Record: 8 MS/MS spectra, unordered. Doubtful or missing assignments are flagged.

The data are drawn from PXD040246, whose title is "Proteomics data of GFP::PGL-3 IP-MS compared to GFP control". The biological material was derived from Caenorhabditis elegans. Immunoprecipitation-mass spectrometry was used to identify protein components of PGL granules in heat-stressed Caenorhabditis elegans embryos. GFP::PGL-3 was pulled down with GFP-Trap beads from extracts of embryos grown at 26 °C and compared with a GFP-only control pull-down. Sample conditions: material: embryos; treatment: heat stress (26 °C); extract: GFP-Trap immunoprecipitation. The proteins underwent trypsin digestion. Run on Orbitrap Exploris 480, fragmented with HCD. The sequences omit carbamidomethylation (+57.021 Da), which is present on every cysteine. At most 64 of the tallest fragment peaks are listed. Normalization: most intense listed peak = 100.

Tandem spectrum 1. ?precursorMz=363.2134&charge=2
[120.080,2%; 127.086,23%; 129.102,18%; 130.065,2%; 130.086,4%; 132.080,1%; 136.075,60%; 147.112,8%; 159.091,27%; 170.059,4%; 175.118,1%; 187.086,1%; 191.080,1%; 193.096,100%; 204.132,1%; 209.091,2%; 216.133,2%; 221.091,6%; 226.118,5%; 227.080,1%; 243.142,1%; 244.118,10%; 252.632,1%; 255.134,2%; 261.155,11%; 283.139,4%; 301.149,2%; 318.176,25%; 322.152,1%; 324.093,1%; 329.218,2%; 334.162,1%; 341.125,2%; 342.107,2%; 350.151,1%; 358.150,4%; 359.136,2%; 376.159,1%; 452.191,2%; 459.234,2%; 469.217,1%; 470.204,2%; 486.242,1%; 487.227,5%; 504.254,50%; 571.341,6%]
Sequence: unknown

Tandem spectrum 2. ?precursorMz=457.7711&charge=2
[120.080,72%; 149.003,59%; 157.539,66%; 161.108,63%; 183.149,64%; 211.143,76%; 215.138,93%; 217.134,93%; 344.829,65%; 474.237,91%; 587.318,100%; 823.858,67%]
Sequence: LTILNANR
ID confidence: tentative
Lower-ranked matches: -
Fragment assignments:
[120.080,72% [unassigned]; 149.003,59% [unassigned]; 157.539,66% [unassigned]; 161.108,63% [unassigned]; 183.149,64% [unassigned]; 211.143,76% [unassigned]; 215.138,93% [b2]; 217.134,93% [unassigned]; 344.829,65% [unassigned]; 474.237,91% [y4]; 587.318,100% [y5]; 823.858,67% [unassigned]]

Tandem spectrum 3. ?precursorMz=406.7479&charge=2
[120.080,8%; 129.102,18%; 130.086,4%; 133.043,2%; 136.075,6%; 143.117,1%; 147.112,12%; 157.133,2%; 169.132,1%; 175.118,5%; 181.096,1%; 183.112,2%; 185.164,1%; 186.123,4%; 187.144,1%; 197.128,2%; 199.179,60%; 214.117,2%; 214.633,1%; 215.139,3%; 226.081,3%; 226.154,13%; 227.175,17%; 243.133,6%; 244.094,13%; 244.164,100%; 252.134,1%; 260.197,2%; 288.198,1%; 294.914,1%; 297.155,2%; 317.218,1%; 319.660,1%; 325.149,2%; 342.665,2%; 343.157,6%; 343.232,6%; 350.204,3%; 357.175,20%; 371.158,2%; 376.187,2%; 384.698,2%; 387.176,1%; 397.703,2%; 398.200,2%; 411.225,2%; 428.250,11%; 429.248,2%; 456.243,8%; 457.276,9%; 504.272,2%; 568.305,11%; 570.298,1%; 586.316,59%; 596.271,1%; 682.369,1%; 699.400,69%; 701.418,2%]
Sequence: ILENVPK
ID confidence: firm
Lower-ranked matches: -
Fragment assignments:
[120.080,8% [unassigned]; 129.102,18% [y1-H2O]; 130.086,4% [y1-NH3]; 133.043,2% [unassigned]; 136.075,6% [unassigned]; 143.117,1% [unassigned]; 147.112,12% [y1]; 157.133,2% [unassigned]; 169.132,1% [internal-VP-CO]; 175.118,5% [unassigned]; 181.096,1% [unassigned]; 183.112,2% [unassigned]; 185.164,1% [unassigned]; 186.123,4% [internal-NV-CO]; 187.144,1% [unassigned]; 197.128,2% [internal-VP]; 199.179,60% [a2]; 214.117,2% [internal-NV]; 214.633,1% [unassigned]; 215.139,3% [internal-LE-CO]; 226.081,3% [unassigned]; 226.154,13% [y2-H2O]; 227.175,17% [b2]; 243.133,6% [internal-LE]; 244.094,13% [unassigned]; 244.164,100% [y2]; 252.134,1% [unassigned]; 260.197,2% [unassigned]; 288.198,1% [unassigned]; 294.914,1% [unassigned]; 297.155,2% [unassigned]; 317.218,1% [unassigned]; 319.660,1% [unassigned]; 325.149,2% [internal-ENV-H2O]; 342.665,2% [unassigned]; 343.157,6% [internal-ENV]; 343.232,6% [y3]; 350.204,3% [y6++]; 357.175,20% [internal-LEN]; 371.158,2% [unassigned]; 376.187,2% [unassigned]; 384.698,2% [unassigned]; 387.176,1% [unassigned]; 397.703,2% [unassigned]; 398.200,2% [unassigned]; 411.225,2% [unassigned]; 428.250,11% [unassigned]; 429.248,2% [unassigned]; 456.243,8% [internal-LENV]; 457.276,9% [y4]; 504.272,2% [unassigned]; 568.305,11% [y5-H2O]; 570.298,1% [unassigned]; 586.316,59% [y5]; 596.271,1% [unassigned]; 682.369,1% [y6-NH3]; 699.400,69% [y6]; 701.418,2% [unassigned]]

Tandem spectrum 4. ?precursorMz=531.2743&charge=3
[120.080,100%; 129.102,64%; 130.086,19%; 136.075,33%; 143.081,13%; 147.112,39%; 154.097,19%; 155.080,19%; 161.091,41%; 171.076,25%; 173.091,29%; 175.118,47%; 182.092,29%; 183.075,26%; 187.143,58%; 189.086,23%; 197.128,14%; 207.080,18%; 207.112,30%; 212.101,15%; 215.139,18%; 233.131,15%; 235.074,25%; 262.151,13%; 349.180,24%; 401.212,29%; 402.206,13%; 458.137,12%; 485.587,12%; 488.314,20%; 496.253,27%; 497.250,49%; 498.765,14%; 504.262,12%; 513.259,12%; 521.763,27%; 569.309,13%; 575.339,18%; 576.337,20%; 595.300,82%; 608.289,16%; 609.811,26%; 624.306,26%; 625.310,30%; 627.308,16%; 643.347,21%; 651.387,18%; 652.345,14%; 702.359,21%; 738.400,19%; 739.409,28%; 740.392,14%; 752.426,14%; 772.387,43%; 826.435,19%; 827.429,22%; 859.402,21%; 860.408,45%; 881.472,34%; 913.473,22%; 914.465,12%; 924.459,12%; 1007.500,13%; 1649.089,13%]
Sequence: TSTIFGNVENKPER
ID confidence: good
Lower-ranked matches: -
Fragment assignments:
[120.080,100% [F immonium]; 129.102,64% [unassigned]; 130.086,19% [unassigned]; 136.075,33% [unassigned]; 143.081,13% [unassigned]; 147.112,39% [unassigned]; 154.097,19% [unassigned]; 155.080,19% [unassigned]; 161.091,41% [a2]; 171.076,25% [b2-H2O]; 173.091,29% [unassigned]; 175.118,47% [y1]; 182.092,29% [unassigned]; 183.075,26% [unassigned]; 187.143,58% [unassigned]; 189.086,23% [b2]; 197.128,14% [unassigned]; 207.080,18% [unassigned]; 207.112,30% [unassigned]; 212.101,15% [unassigned]; 215.139,18% [unassigned]; 233.131,15% [unassigned]; 235.074,25% [unassigned]; 262.151,13% [unassigned]; 349.180,24% [unassigned]; 401.212,29% [y3]; 402.206,13% [unassigned]; 458.137,12% [unassigned]; 485.587,12% [unassigned]; 488.314,20% [unassigned]; 496.253,27% [unassigned]; 497.250,49% [unassigned]; 498.765,14% [unassigned]; 504.262,12% [unassigned]; 513.259,12% [y9-NH3++]; 521.763,27% [y9++]; 569.309,13% [unassigned]; 575.339,18% [unassigned]; 576.337,20% [unassigned]; 595.300,82% [y10++]; 608.289,16% [unassigned]; 609.811,26% [unassigned]; 624.306,26% [unassigned]; 625.310,30% [unassigned]; 627.308,16% [unassigned]; 643.347,21% [y5]; 651.387,18% [unassigned]; 652.345,14% [unassigned]; 702.359,21% [y12++]; 738.400,19% [unassigned]; 739.409,28% [unassigned]; 740.392,14% [unassigned]; 752.426,14% [unassigned]; 772.387,43% [y6]; 826.435,19% [unassigned]; 827.429,22% [unassigned]; 859.402,21% [unassigned]; 860.408,45% [unassigned]; 881.472,34% [unassigned]; 913.473,22% [unassigned]; 914.465,12% [unassigned]; 924.459,12% [unassigned]; 1007.500,13% [unassigned]; 1649.089,13% [unassigned]]

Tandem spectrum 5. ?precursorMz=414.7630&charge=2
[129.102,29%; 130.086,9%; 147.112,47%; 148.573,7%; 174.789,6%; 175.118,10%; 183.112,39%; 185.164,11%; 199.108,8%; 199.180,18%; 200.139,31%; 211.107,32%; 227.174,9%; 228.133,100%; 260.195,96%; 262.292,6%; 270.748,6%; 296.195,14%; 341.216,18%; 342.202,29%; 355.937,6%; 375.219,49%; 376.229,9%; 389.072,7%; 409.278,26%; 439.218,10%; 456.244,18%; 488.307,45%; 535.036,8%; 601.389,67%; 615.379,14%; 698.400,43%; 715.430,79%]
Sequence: LNLIDLK
ID confidence: good
Lower-ranked matches: -
Fragment assignments:
[129.102,29% [y1-H2O]; 130.086,9% [y1-NH3]; 147.112,47% [y1]; 148.573,7% [unassigned]; 174.789,6% [unassigned]; 175.118,10% [unassigned]; 183.112,39% [unassigned]; 185.164,11% [unassigned]; 199.108,8% [unassigned]; 199.180,18% [internal-LI-CO]; 200.139,31% [a2]; 211.107,32% [b2-NH3]; 227.174,9% [internal-LI]; 228.133,100% [b2]; 260.195,96% [y2]; 262.292,6% [unassigned]; 270.748,6% [unassigned]; 296.195,14% [unassigned]; 341.216,18% [b3]; 342.202,29% [internal-LID]; 355.937,6% [unassigned]; 375.219,49% [y3]; 376.229,9% [unassigned]; 389.072,7% [unassigned]; 409.278,26% [unassigned]; 439.218,10% [unassigned]; 456.244,18% [internal-NLID]; 488.307,45% [y4]; 535.036,8% [unassigned]; 601.389,67% [y5]; 615.379,14% [unassigned]; 698.400,43% [y6-NH3]; 715.430,79% [y6]]

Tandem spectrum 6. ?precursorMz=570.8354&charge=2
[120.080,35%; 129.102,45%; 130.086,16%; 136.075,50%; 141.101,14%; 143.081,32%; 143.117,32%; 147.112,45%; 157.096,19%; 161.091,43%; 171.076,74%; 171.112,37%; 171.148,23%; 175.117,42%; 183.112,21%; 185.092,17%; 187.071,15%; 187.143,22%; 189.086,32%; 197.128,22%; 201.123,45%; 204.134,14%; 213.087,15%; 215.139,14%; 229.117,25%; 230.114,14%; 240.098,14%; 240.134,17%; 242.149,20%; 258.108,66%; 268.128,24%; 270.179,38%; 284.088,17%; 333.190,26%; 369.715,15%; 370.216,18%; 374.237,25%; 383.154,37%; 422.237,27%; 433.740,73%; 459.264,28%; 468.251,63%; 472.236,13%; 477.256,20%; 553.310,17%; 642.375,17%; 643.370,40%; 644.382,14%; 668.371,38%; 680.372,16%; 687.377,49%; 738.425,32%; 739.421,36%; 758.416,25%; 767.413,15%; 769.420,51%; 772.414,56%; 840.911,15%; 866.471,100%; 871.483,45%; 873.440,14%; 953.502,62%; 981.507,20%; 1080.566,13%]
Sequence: GLVVEAPTGIGK
ID confidence: firm
Lower-ranked matches: -
Fragment assignments:
[120.080,35% [unassigned]; 129.102,45% [y1-H2O]; 130.086,16% [y1-NH3]; 136.075,50% [unassigned]; 141.101,14% [unassigned]; 143.081,32% [unassigned]; 143.117,32% [a2]; 147.112,45% [y1]; 157.096,19% [unassigned]; 161.091,43% [unassigned]; 171.076,74% [unassigned]; 171.112,37% [b2]; 171.148,23% [unassigned]; 175.117,42% [unassigned]; 183.112,21% [unassigned]; 185.092,17% [unassigned]; 187.071,15% [unassigned]; 187.143,22% [unassigned]; 189.086,32% [unassigned]; 197.128,22% [unassigned]; 201.123,45% [unassigned]; 204.134,14% [y2]; 213.087,15% [unassigned]; 215.139,14% [unassigned]; 229.117,25% [unassigned]; 230.114,14% [unassigned]; 240.098,14% [unassigned]; 240.134,17% [unassigned]; 242.149,20% [unassigned]; 258.108,66% [unassigned]; 268.128,24% [unassigned]; 270.179,38% [b3]; 284.088,17% [unassigned]; 333.190,26% [unassigned]; 369.715,15% [unassigned]; 370.216,18% [unassigned]; 374.237,25% [y4]; 383.154,37% [unassigned]; 422.237,27% [unassigned]; 433.740,73% [unassigned]; 459.264,28% [unassigned]; 468.251,63% [unassigned]; 472.236,13% [unassigned]; 477.256,20% [unassigned]; 553.310,17% [unassigned]; 642.375,17% [unassigned]; 643.370,40% [y7]; 644.382,14% [unassigned]; 668.371,38% [unassigned]; 680.372,16% [unassigned]; 687.377,49% [unassigned]; 738.425,32% [unassigned]; 739.421,36% [unassigned]; 758.416,25% [unassigned]; 767.413,15% [unassigned]; 769.420,51% [unassigned]; 772.414,56% [y8]; 840.911,15% [unassigned]; 866.471,100% [unassigned]; 871.483,45% [y9]; 873.440,14% [unassigned]; 953.502,62% [unassigned]; 981.507,20% [unassigned]; 1080.566,13% [unassigned]]

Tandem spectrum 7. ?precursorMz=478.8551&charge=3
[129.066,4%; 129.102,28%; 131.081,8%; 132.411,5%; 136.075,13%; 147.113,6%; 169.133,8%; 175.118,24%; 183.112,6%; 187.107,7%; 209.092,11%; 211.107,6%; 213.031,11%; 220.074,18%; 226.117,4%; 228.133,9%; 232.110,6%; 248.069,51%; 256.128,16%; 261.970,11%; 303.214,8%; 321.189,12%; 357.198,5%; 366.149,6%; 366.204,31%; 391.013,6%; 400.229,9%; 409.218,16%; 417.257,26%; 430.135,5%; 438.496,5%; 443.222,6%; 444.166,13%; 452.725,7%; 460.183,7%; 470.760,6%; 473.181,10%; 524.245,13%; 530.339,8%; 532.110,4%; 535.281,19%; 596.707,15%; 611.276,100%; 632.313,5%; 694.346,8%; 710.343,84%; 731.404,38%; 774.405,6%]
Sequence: no confident match

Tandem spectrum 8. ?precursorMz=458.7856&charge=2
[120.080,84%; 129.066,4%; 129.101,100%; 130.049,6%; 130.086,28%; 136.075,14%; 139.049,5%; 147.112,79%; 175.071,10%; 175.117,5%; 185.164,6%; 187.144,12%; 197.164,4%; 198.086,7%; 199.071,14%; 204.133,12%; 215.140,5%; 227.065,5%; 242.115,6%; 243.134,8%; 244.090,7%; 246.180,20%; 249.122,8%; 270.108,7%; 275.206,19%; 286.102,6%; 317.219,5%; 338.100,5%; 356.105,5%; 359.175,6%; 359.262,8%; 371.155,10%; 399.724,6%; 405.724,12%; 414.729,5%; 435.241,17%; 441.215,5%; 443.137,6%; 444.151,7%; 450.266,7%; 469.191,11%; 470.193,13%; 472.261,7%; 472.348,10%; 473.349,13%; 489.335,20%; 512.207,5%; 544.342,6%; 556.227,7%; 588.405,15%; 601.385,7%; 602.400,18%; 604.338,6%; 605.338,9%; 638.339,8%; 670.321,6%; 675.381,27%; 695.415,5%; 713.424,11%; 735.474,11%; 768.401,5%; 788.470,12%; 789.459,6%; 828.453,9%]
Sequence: KIMGVAIGK
ID confidence: good
Lower-ranked matches: -
Fragment assignments:
[120.080,84% [unassigned]; 129.066,4% [unassigned]; 129.101,100% [y1-H2O]; 130.049,6% [unassigned]; 130.086,28% [y1-NH3]; 136.075,14% [unassigned]; 139.049,5% [unassigned]; 147.112,79% [y1]; 175.071,10% [unassigned]; 175.117,5% [unassigned]; 185.164,6% [unassigned]; 187.144,12% [unassigned]; 197.164,4% [unassigned]; 198.086,7% [unassigned]; 199.071,14% [unassigned]; 204.133,12% [y2]; 215.140,5% [unassigned]; 227.065,5% [unassigned]; 242.115,6% [unassigned]; 243.134,8% [unassigned]; 244.090,7% [unassigned]; 246.180,20% [unassigned]; 249.122,8% [unassigned]; 270.108,7% [unassigned]; 275.206,19% [unassigned]; 286.102,6% [unassigned]; 317.219,5% [y3]; 338.100,5% [unassigned]; 356.105,5% [unassigned]; 359.175,6% [internal-MGVA]; 359.262,8% [unassigned]; 371.155,10% [unassigned]; 399.724,6% [unassigned]; 405.724,12% [unassigned]; 414.729,5% [unassigned]; 435.241,17% [unassigned]; 441.215,5% [unassigned]; 443.137,6% [unassigned]; 444.151,7% [unassigned]; 450.266,7% [p-NH3++]; 469.191,11% [unassigned]; 470.193,13% [unassigned]; 472.261,7% [unassigned]; 472.348,10% [unassigned]; 473.349,13% [unassigned]; 489.335,20% [unassigned]; 512.207,5% [unassigned]; 544.342,6% [y6]; 556.227,7% [unassigned]; 588.405,15% [unassigned]; 601.385,7% [unassigned]; 602.400,18% [unassigned]; 604.338,6% [unassigned]; 605.338,9% [unassigned]; 638.339,8% [unassigned]; 670.321,6% [unassigned]; 675.381,27% [y7]; 695.415,5% [unassigned]; 713.424,11% [unassigned]; 735.474,11% [unassigned]; 768.401,5% [unassigned]; 788.470,12% [y8]; 789.459,6% [unassigned]; 828.453,9% [unassigned]]